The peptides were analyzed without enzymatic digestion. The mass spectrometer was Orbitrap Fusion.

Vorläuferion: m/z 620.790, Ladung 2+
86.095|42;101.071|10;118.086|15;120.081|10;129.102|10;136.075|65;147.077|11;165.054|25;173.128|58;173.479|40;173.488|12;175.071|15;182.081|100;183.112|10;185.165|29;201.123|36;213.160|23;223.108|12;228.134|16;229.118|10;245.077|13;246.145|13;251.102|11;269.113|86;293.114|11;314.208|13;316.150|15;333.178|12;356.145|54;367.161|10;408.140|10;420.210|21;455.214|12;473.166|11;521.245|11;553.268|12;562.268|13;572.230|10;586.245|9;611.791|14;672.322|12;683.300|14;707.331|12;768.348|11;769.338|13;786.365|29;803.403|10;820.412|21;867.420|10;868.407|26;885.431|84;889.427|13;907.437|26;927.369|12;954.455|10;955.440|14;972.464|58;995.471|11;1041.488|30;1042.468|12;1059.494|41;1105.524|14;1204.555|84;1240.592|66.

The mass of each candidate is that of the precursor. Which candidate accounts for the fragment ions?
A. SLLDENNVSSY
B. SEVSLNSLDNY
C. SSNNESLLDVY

(A)
b and y ions with a match: 13 for A, 3 for B and 3 for C.

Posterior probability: 99%
Explained peaks: 182.081 -> y1, 269.113 -> y2, 885.431 -> b8, 136.075 -> Imm-Y, 173.128 -> a2, 972.464 -> b9, 356.145 -> y3, 86.095 -> Imm-L/I, 1059.494 -> b10, 201.123 -> b2, 1041.488 -> b10-18, 786.365 -> b7, 868.407 -> b8-17, 175.071 -> internal-SS, 955.440 -> b9-17, 683.300 -> y6, 769.338 -> b7-17, 245.077 -> internal-DE, 314.208 -> b3, 1042.468 -> b10-17, 927.369 -> y8, 672.322 -> b6, 455.214 -> y4, 251.102 -> y2-18, 768.348 -> b7-18, 147.077 -> internal-SS-28, 473.166 -> internal-DENN, 867.420 -> b8-18, 954.455 -> b9-18, 229.118 -> internal-LD, 183.112 -> b2-18
Probable second peptide in the scan: VLYEDSLSSQV (2+), giving 118.086 -> y1, 213.160 -> b2, 246.145 -> y2, 333.178 -> y3, 420.210 -> y4, 820.412 -> b7, 907.437 -> b8